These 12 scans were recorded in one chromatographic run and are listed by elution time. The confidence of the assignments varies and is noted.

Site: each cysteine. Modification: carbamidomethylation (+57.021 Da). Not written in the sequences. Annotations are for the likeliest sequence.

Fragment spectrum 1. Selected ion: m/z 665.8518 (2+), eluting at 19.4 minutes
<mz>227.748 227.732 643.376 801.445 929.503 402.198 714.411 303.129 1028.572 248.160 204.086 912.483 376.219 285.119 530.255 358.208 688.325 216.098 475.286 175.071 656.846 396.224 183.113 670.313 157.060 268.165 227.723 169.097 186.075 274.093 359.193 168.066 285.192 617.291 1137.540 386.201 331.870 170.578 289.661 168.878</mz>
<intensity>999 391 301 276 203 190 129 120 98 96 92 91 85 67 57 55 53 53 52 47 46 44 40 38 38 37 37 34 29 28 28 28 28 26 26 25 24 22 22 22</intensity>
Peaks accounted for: 801.45 = b7; 714.41 = b6; 530.26 = y5; 358.21 = a3; 656.85 = parent-H2O^2+; 359.19 = y3; 617.29 = y6; 386.20 = b3
Peptide call: KEQIKSSGNDPK
Assignment confidence: 90%

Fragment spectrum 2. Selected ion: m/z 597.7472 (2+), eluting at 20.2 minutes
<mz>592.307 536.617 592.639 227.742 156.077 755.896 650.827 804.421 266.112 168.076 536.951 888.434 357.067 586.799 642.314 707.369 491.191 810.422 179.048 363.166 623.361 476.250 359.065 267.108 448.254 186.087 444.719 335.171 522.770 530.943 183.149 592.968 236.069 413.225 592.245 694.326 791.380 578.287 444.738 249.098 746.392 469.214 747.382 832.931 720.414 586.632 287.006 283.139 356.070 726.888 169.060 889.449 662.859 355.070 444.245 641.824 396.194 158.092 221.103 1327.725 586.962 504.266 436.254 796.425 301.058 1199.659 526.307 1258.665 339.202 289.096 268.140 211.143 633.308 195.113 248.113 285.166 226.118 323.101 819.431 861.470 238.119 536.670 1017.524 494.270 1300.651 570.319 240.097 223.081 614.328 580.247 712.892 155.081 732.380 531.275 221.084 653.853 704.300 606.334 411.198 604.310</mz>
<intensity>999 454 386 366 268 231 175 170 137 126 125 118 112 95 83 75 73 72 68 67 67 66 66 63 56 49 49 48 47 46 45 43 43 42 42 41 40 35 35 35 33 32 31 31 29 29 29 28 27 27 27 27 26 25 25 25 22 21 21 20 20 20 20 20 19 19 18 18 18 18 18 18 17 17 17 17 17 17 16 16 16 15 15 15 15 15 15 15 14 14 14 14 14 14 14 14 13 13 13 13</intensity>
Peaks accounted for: 491.19 = y5; 179.05 = y1; 236.07 = y2; 323.10 = y3; 704.30 = b7
Peptide call: SQGACVTPASGC
Assignment confidence: 90%

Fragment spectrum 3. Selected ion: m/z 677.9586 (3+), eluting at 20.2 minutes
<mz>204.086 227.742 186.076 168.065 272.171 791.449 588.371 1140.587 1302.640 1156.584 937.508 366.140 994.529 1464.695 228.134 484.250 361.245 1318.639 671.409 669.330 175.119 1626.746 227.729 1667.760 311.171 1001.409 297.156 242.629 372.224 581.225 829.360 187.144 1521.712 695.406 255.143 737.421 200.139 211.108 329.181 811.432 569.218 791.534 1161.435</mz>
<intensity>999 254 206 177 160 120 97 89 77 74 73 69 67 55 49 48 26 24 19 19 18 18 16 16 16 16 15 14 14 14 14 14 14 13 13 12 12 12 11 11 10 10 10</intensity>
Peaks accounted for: 272.17 = y2; 228.13 = b2; 484.25 = y4; 669.33 = y6; 175.12 = y1; 1001.41 = y9; 297.16 = b3-H2O; 242.63 = y4^2+; 581.23 = y10^2+; 829.36 = y7; 255.14 = y2-NH3; 200.14 = a2; 211.11 = b2-NH3; 1161.44 = y10
Peptide call: VQSVAGNSQCGDCGQPDPR
Assignment confidence: 90%

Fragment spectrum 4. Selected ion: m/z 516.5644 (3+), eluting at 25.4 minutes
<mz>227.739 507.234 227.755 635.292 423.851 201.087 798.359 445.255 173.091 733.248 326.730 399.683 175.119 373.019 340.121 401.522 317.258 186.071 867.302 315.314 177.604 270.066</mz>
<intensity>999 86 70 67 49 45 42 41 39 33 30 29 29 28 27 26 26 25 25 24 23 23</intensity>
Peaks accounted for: 507.23 = y4; 635.29 = y5; 201.09 = b2; 798.36 = y6; 173.09 = a2; 399.68 = y6^2+; 175.12 = y1
Peptide call: AETYEGVYQCTAR
Assignment confidence: 90%

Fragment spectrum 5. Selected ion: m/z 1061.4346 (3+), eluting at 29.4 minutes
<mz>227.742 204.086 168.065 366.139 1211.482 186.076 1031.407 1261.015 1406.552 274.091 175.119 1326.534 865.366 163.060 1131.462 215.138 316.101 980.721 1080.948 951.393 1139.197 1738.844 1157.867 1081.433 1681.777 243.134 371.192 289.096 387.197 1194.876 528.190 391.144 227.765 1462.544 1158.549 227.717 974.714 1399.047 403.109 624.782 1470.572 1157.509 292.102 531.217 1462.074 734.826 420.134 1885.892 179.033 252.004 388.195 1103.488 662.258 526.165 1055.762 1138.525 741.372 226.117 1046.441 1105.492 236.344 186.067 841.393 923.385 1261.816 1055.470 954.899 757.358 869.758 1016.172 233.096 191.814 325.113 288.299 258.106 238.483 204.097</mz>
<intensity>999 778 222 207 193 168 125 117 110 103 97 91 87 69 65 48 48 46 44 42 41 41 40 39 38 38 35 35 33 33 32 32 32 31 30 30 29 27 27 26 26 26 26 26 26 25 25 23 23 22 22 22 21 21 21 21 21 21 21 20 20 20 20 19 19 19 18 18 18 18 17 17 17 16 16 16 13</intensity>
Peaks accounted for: 1211.48 = y22^2+; 1031.41 = y19^2+; 1261.02 = y23^2+; 1406.55 = y25^2+; 175.12 = y1; 1326.53 = y24^2+; 865.37 = y16^2+; 1131.46 = y21^2+; 215.14 = a2; 980.72 = y26^3+; 1080.95 = y20^2+; 951.39 = y18^2+; 243.13 = b2; 371.19 = b3; 387.20 = y3; 391.14 = int CMV; 624.78 = y12^2+; 1470.57 = y26^2+; 531.22 = b4; 1462.07 = y26-NH3^2+; 734.83 = y14^2+; 420.13 = int QCM; 388.20 = int SSGR; 662.26 = b5; 1055.76 = parent-NH3^3+; 757.36 = y7-NH3
Peptide call: LEQCMVCTVCGDCTGYGASCVSSGRPDR
Assignment confidence: 99%

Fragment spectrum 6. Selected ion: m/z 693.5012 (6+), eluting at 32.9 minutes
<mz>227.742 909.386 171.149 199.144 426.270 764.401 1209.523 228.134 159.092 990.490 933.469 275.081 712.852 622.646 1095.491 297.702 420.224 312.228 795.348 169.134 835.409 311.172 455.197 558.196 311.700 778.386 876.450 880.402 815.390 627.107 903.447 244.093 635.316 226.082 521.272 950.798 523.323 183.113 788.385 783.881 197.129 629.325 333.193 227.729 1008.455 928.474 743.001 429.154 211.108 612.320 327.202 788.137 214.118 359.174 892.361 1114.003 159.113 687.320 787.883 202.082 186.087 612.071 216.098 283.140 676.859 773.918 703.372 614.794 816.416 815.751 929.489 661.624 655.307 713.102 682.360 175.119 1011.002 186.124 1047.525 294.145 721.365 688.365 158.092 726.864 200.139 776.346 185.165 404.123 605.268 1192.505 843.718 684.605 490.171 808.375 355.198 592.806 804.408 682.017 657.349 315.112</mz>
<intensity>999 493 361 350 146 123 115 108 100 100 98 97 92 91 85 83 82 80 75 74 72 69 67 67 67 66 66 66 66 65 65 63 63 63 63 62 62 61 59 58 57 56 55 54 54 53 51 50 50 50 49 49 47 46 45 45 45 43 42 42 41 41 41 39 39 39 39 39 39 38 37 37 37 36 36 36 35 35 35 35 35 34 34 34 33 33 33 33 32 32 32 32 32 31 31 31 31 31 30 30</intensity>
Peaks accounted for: 909.39 = y7; 171.15 = a2; 199.14 = b2; 426.27 = b4; 764.40 = b22^3+; 1209.52 = y10; 159.09 = imm(W); 1095.49 = y9; 420.22 = y3; 312.23 = b3; 795.35 = y6; 311.17 = int NPV; 455.20 = y7^2+; 558.20 = int PGCNE; 635.32 = y5; 521.27 = y4; 523.32 = b5; 333.19 = y2; 1008.46 = y8; 429.15 = int NPGC; 327.20 = int VLN; 892.36 = y7-NH3; 283.14 = int GQP; 815.75 = b24^3+; 776.35 = y13^2+; 404.12 = int CNE; 605.27 = y10^2+; 1192.51 = y10-NH3; 490.17 = int NCNT; 315.11 = int PGC
Peptide call: VVLNPVNAGQPLHASSHQLVDNPGCNEVNSVNCNTSWK
Assignment confidence: 90%

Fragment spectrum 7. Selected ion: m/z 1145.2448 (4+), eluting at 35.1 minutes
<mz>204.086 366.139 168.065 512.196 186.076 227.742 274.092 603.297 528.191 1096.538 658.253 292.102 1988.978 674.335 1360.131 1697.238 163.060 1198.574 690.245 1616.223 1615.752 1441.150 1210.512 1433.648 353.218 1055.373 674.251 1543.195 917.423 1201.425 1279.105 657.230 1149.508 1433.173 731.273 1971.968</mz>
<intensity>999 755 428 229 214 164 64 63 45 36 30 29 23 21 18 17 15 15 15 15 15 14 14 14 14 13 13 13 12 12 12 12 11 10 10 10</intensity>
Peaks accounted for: 1210.51 = y10-H2O; 674.25 = b5; 657.23 = b5-NH3
Peptide call: EPWNM[Oxidation]KQHEMVDEPTGICPHFPQDFWPEQSMEDSFQK
Assignment confidence: 35%
Not ruled out: EPWNMKQHEM[Oxidation]VDEPTGICPHFPQDFWPEQSMEDSFQK - 10%; EPWNMKQHEMVDEPTGICPHFPQDFWPEQSM[Oxidation]EDSFQK - 10%
These differ only in where the modification sits.

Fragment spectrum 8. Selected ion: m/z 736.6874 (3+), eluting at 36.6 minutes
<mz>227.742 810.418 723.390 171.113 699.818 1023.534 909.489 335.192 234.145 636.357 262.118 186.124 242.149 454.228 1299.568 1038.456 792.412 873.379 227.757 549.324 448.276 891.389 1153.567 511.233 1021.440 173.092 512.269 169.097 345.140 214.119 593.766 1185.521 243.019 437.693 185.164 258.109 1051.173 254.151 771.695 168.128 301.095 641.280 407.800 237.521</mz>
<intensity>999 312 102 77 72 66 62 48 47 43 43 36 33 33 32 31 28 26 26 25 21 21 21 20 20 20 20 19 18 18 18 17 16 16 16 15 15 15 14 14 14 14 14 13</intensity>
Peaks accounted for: 810.42 = y8; 723.39 = y7; 171.11 = b2; 1023.53 = y10; 909.49 = y9; 335.19 = y3; 234.15 = y2; 636.36 = y6; 262.12 = int FN; 186.12 = int NV-CO; 242.15 = b3; 454.23 = b5-H2O; 1299.57 = b12; 1038.46 = b10; 792.41 = y8-H2O; 873.38 = b9-H2O; 549.32 = y5; 448.28 = y4; 891.39 = b9; 1153.57 = y11-NH3; 173.09 = int AT; 512.27 = y10^2+; 214.12 = int NV; 1185.52 = b11
Peptide call: AVATECGTTFFNVSSSTLTSK
Assignment confidence: 99%

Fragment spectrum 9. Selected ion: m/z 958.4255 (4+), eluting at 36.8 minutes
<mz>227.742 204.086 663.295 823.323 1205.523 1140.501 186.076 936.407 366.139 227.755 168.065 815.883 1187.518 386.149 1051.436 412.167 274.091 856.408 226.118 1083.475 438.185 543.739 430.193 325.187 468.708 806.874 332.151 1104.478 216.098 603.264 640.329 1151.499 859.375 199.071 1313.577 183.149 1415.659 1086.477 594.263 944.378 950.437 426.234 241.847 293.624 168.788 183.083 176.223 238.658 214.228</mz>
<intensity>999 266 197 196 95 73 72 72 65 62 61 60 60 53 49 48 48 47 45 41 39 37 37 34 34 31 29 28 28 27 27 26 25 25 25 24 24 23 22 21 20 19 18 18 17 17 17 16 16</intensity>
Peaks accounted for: 663.30 = y5; 823.32 = y6; 1205.52 = b13; 1140.50 = y9; 936.41 = y7; 1187.52 = b13-H2O; 386.15 = int CPQ; 1051.44 = y18^2+; 412.17 = y6^2+; 226.12 = b3-H2O; 1083.48 = y8; 438.19 = y3; 430.19 = int NTVD; 325.19 = int PIN; 468.71 = y7^2+; 332.15 = y5^2+; 1104.48 = b12; 640.33 = int PINTVD; 1151.50 = y20^2+; 859.38 = b9; 1313.58 = y23^2+; 1415.66 = b15; 1086.48 = b12-H2O; 944.38 = y16^2+; 426.23 = int TPIN
Peptide call: VGSQGSDLDSSATPINTVDVNNESSSEGFICPQCMK
Assignment confidence: 90%

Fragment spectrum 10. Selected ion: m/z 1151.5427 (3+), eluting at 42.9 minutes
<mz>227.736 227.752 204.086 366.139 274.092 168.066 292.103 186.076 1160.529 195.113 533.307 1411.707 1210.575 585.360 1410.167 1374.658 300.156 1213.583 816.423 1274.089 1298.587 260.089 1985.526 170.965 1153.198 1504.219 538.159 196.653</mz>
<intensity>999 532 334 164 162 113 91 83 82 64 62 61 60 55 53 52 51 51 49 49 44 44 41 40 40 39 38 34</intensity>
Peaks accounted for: 1160.53 = y21^2+; 585.36 = y5; 300.16 = b3; 1213.58 = y10; 816.42 = y7; 1274.09 = y23^2+
Peptide call: IADFGMASLQVGDSLLETSCGSPHYACPEVIK
Assignment confidence: 60%

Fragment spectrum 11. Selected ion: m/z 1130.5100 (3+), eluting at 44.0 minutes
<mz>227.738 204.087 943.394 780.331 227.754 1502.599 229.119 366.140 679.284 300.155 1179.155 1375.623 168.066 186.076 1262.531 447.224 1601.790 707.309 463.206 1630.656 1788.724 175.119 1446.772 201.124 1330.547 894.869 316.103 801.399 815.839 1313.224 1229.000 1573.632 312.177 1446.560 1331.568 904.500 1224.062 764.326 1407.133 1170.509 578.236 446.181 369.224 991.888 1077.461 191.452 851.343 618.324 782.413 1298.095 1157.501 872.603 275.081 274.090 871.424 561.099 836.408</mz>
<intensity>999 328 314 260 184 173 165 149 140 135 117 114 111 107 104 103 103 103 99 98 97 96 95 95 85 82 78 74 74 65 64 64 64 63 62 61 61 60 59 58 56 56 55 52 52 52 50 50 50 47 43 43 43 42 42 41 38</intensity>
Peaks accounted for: 943.39 = y7; 780.33 = y6; 1502.60 = y12; 229.12 = b2; 679.28 = y5; 300.16 = b3; 1375.62 = b14; 1262.53 = b13; 447.22 = b4; 1601.79 = b16; 707.31 = b6; 463.21 = y3; 1630.66 = y14; 1788.72 = y16; 175.12 = y1; 201.12 = a2; 1330.55 = y10; 894.87 = y16^2+; 815.84 = y14^2+; 1573.63 = y13; 764.33 = b7; 1170.51 = y9; 578.24 = y4; 446.18 = y3-NH3; 1077.46 = b10; 851.34 = y15^2+; 275.08 = int CN
Peptide call: DLAFMEGPESGGAILISAGAGDCNIYTTDCQR
Assignment confidence: 99%

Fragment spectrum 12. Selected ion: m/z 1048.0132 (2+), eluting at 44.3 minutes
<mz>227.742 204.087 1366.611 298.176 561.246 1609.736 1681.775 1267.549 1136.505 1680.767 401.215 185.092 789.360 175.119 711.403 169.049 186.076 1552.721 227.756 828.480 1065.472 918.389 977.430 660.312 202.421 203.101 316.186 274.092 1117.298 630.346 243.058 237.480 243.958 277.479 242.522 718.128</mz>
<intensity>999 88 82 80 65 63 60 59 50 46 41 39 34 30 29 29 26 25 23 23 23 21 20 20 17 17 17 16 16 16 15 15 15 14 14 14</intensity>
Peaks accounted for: 1366.61 = y11; 298.18 = b3-H2O; 561.25 = y4; 1609.74 = y14; 1681.78 = y15 isotope; 1267.55 = y10; 1136.51 = y9; 1680.77 = y15; 401.22 = y3; 185.09 = b2-H2O; 789.36 = y6; 175.12 = y1; 711.40 = b8-H2O; 1552.72 = y13; 828.48 = b9; 1065.47 = y8; 918.39 = y7; 660.31 = y5; 203.10 = b2; 316.19 = b3; 630.35 = b7
Peptide call: TTLVAGSVVMAFEEVCPER
Assignment confidence: 99%

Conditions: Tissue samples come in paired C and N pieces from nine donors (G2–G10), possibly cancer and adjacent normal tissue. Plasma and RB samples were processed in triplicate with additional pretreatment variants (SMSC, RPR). Protein cleavage by trypsin. Precursors were fragmented using HCD.